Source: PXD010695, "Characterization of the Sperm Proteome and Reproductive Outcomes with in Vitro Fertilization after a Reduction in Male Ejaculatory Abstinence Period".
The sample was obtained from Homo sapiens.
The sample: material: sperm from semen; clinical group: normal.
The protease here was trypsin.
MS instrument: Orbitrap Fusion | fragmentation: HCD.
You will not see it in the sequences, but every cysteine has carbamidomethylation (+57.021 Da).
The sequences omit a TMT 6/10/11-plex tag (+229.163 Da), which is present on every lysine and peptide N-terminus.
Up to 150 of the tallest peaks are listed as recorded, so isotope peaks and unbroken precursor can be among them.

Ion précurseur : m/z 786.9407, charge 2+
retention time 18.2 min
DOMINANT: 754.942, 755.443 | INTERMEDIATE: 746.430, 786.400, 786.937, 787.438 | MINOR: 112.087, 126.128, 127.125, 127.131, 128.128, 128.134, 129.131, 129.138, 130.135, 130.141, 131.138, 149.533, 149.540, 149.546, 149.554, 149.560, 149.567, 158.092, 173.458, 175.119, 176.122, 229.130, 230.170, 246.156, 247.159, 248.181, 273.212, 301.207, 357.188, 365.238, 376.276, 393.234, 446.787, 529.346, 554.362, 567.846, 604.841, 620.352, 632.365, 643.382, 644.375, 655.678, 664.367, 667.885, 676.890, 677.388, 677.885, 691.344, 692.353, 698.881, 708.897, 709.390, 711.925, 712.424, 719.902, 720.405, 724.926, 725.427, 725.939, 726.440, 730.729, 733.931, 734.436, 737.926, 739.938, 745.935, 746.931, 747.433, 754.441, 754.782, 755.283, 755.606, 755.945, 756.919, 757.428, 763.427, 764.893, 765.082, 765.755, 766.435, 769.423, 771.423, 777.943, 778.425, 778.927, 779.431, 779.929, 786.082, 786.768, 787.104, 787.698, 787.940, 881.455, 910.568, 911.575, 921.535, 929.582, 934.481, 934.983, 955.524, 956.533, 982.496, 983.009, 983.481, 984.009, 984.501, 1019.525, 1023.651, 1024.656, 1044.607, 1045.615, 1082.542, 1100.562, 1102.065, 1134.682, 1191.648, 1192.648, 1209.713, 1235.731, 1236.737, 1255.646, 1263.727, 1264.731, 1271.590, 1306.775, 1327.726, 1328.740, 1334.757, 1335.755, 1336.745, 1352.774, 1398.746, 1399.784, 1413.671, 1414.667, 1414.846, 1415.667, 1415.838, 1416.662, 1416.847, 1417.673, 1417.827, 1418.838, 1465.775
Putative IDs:
#1 APRPSSILM(+15.99)EAR (prob. 90%)
Modifications: oxidation on M9
Formula: C64[13C]4H118N19[15N]O20S
Calculated mass: 1571.8657 Da
Explained intensity: 70%
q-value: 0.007
Source protein: Acrosin (ACR, P10323)
Position in protein: 189-200
Order taken from the database: P2-R3, P4-E10
Fragment ions: y1+ 175.119 | y2+ 246.156 | y9+ 1019.525 | b1+ 301.207 | b3+ 554.362 | b10+ 1327.726 | b10++ 664.367 | y1-NH3+ 158.092 | y2-NH3+ 229.130 | y3-H2O+ 357.188 | y9-CH4SO+ 955.524 | y11-NH3+ 1255.646 | b7-NH3+ 921.535 | b9-CH4SO+ 1134.682 | b10-CH4SO+ 1263.727 | b11-CH4SO+ 1334.757 | a1+ 273.212 | p-CH4SO++ 754.942 | p-H2O++ 777.943 | p-NH3++ 778.425 | p++ 786.937 | immonium R-NH3 112.087 | cleaved tag 230.170 | reporter ion 126.128 | reporter ion 127.125 | reporter ion 127.131 | reporter ion 128.128 | reporter ion 128.134 | reporter ion 129.131 | reporter ion 129.138 | reporter ion 130.135 | reporter ion 130.141 | reporter ion 131.138 | y1+ isotope 176.122 | y2+ isotope 247.159 | p-CH4SO++ isotope 755.443 | p-CH4SO++ 2nd isotope 755.945 | p-NH3++ isotope 778.927 | p-NH3++ 2nd isotope 779.431 | p-NH3++ 3rd isotope 779.929 | p++ isotope 787.438 | p++ 2nd isotope 787.940 | y9-CH4SO+ isotope 956.533 | b10-CH4SO+ isotope 1264.731 | b10+ isotope 1328.740 | b11-CH4SO+ isotope 1335.755